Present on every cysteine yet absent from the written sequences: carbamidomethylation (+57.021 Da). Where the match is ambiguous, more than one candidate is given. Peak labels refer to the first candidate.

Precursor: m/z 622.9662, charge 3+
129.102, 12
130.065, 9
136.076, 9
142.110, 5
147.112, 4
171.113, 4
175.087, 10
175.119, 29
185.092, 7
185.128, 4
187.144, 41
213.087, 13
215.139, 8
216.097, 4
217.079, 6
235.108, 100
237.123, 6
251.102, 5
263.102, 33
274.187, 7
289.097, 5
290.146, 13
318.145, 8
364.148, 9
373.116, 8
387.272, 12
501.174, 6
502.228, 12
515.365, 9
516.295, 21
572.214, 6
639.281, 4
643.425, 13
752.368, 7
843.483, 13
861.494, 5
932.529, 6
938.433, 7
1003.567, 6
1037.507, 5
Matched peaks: 175.119 is y1 +R, 274.187 is y2 +V, 387.272 is y3 +L, 515.365 is y4 +K, 643.425 is y5 +Q, 861.494 is y6 +W[Dioxidation], 932.529 is y7 +A, 1003.567 is y8 +A, 752.368 is y12²⁺, 263.102 is b2 +DF, 364.148 is b3 +T, 235.108 is a2, 185.092 is int(PD-CO), 213.087 is int(PD), 289.097 is int(CQ), 373.116 is int(PDC), 501.174 is int(PDCQ), 572.214 is int(PDCQA)
Hits: {"DFTPDCQAAW[Dioxidation]QKLVR": "90%"}
Modified residues: dioxidation on W10
Formula: C81H123N23O26S
Mass error: +2.0 ppm
Backbone bonds with an ion: 10 of 14
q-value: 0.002
Precursor neutral mass: 1865.877 Da
Stretches of unproven order: D1-F2, P4-Q7

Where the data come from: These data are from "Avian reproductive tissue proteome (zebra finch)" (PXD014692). The sample was taken from Taeniopygia guttata. Gonads dounced in RIPA buffer, 150 µg protein run on NuPAGE gel, 4 molecular-weight fractions per sample, in-gel trypsin digestion, StageTip desalting; EASY-nLC 1200 C18 215-min gradient, Q Exactive HF Top20 DDA, MaxQuant LFQ. Proteins were cut into peptides with trypsin. Fragmentation method: HCD.